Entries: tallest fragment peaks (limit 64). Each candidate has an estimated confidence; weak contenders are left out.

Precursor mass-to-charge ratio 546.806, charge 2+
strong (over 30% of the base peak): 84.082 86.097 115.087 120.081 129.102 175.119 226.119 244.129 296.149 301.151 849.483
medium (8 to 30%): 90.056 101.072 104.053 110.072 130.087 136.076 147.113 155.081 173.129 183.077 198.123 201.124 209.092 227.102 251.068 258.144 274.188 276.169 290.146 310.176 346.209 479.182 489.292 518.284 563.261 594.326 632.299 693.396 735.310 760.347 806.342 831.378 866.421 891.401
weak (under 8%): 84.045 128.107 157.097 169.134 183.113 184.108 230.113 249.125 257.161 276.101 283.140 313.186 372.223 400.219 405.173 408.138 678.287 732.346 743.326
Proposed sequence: DKGVVGNIYK
Conf.: high
Modifications: none; Chemical formula: C49H81N13O15; Intensity explained: 49%; Backbone bonds with an ion: 7 of 9; Protein match: Ribonuclease, Rne/Rng family (MXAN_5640, Q1D0P4); Residues: 34-43; Organism: Myxococcus xanthus; Precursor neutral mass: 1091.597 Da
Peak assignments: 147.113 y1 | 310.176 y2 | 594.326 y5 | 693.396 y6 | 849.483 y8 | 489.292 y9++ | 244.129 b2 | 301.151 b3 | 400.219 b4 | 129.102 y1-H2O | 130.087 y1-NH3 | 226.119 b2-H2O | 227.102 b2-NH3 | 283.140 b3-H2O | 372.223 a4 | 313.186 int(GVVG) | 84.082 Imm-K-NH3 | 86.097 Imm-L/I | 136.076 Imm-Y

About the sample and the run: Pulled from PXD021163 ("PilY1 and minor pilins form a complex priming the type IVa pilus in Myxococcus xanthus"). The sample was prepared from Myxococcus xanthus DK 1622. Sample conditions: strain: DK1622 derivative. Peptides were generated by digestion with trypsin. Instrument | Q Exactive.